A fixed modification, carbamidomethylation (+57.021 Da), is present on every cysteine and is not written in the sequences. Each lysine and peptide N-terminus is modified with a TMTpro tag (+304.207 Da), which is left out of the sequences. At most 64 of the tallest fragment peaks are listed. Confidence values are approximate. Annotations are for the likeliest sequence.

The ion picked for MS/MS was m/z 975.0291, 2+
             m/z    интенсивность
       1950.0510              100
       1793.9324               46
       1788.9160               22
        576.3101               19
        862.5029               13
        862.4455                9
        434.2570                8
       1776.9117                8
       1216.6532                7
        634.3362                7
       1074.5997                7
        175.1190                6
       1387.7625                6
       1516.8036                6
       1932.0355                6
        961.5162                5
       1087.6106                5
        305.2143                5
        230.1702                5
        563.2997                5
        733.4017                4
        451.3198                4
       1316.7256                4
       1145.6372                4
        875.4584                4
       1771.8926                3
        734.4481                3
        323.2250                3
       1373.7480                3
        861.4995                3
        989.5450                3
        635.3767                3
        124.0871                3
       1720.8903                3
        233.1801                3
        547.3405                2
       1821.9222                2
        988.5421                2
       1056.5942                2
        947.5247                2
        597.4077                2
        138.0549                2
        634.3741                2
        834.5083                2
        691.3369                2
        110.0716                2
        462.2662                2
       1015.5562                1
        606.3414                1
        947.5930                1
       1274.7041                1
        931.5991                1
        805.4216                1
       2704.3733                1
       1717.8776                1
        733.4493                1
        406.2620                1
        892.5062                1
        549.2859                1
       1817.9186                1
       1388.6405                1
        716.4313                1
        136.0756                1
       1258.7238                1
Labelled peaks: y1 +R = 175.1190 | y4 +TSV = 462.2662 | y5 +N = 576.3101 | y6 +D = 691.3369 | y8 +AI = 875.4584 | y9 +L = 988.5421 | y10 +V = 1087.6106 | y11 +E = 1216.6532 | b1 +E = 434.2570 | b2 +E = 563.2997 | b3 +A = 634.3362 | b4 +V = 733.4017 | b5 +E = 862.4455 | b6 +V = 961.5162 | b7 +L = 1074.5997 | b8 +A = 1145.6372 | b9 +I = 1258.7238 | b10 +D = 1373.7480 | b7-H2O = 1056.5942 | a1 = 406.2620 | a3 = 606.3414 | intact tag = 305.2143
Plausible peptides:
  EEAVEVLAIDNTSVR - high
Mods: only the fixed ones; Molecular formula: C77[13C]7H142N20[15N]2O30; Matched intensity: 28%; Cleavages seen: 12 of 14; Protein match: Methylmalonyl-CoA mutase, mitochondrial (MUT, A0A9F2R2I6); Position in protein: 495-509; Organism: Python bivittatus; Neutral mass: 1948.044 Da

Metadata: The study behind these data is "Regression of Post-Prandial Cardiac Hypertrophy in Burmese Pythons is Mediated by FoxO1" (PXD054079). The sample was sourced from Python bivittatus. The sample: material: heart ventricle tissue; mixed: pooled feeding timepoints (TMT multiplex). Cleaved with trypsin. Analysis was carried out on Q Exactive HF-X. Fragment peaks have been charge-reduced to 1+ wherever their charge could be determined.